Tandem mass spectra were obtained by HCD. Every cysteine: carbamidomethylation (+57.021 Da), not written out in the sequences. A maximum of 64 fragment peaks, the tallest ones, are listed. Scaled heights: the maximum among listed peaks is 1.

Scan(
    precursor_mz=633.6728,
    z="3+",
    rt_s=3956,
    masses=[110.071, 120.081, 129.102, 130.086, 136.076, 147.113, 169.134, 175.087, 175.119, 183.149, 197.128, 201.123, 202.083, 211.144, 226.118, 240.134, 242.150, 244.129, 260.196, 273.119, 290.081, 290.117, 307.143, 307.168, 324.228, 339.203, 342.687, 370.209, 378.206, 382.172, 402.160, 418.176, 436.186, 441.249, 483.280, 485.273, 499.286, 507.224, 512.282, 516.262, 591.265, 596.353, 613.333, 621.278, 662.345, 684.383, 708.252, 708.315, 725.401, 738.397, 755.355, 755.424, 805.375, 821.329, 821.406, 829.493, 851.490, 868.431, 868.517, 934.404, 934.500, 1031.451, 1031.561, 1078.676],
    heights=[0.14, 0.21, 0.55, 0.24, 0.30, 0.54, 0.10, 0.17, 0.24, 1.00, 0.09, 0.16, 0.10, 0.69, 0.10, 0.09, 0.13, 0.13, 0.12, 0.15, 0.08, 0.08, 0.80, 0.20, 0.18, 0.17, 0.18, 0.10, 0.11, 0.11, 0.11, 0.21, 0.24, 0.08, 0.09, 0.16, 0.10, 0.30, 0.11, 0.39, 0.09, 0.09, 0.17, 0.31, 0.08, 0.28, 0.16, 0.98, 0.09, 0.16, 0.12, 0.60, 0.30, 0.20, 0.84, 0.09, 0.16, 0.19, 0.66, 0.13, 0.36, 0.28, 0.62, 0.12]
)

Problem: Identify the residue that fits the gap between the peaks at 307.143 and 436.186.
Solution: Taking the difference yields 129.043, in agreement with glutamate (E), residue mass 129.043.

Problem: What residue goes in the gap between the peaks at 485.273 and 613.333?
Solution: The peaks are 128.060 apart, matching glutamine (Q) with residue mass 128.059.

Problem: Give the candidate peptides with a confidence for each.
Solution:
#1 DKLQQAALPLLSNAECK, secure

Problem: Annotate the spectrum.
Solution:
147.113,y1
307.143,y2
436.186,y3
507.224,y4
516.262,y9^2
244.129,b2
485.273,b4
613.333,b5
307.168,b5^2
342.687,b6^2
378.206,b7^2
483.280,b9^2
596.353,b11^2
129.102,y1-H2O
130.086,y1-NH3
290.117,y2-NH3
418.176,y3-H2O
226.118,b2-H2O
339.203,b3-H2O
868.431,b16-NH3^2
273.119,internal SNA
324.228,internal LPL
370.209,internal LQQ
402.160,internal SNAE
441.249,internal LQQA

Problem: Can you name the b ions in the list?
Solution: b2, b4, b5, b6, b7, b9 and b11.

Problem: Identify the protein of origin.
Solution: Chymotrypsinogen B2 (CTRB2, Q6GPI1), residues 171 to 187 (other genes whose proteins hold it: 1).